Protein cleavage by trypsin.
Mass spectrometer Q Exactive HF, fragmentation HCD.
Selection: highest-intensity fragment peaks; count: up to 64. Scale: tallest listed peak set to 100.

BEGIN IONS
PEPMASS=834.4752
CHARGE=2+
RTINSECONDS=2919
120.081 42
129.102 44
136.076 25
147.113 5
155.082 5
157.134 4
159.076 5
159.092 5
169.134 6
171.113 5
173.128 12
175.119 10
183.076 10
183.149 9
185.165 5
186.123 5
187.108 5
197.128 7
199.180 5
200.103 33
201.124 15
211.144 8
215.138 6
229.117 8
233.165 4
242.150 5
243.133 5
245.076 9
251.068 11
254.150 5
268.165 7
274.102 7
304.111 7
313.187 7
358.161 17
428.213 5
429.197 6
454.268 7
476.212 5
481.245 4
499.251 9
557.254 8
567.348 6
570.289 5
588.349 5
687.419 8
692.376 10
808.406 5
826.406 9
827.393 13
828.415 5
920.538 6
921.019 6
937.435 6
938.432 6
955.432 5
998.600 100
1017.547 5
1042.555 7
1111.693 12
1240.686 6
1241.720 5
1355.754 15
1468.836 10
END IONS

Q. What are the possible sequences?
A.
1. AQIDELPTIVSNLVR [0.90]

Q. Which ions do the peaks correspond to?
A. 175.119 is y1 | 183.076 is b2-NH3 | 200.103 is b2 | 313.187 is b3 | 358.161 is int IDE | 428.213 is b4 | 557.254 is b5 | 588.349 is y5 | 687.419 is y6 | 998.600 is y9 | 1111.693 is y10 | 1355.754 is y12 | 1468.836 is y13

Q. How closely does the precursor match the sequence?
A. Calc. m/z 834.4700, error +6.3 ppm.

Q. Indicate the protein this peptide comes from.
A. Glycine--tRNA ligase (pdam_00008406, A0A3M6TVV1, Pocillopora damicornis), residues 641 to 655 (shared; other genes: 1).

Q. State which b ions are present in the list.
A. b2, b3, b4 and b5.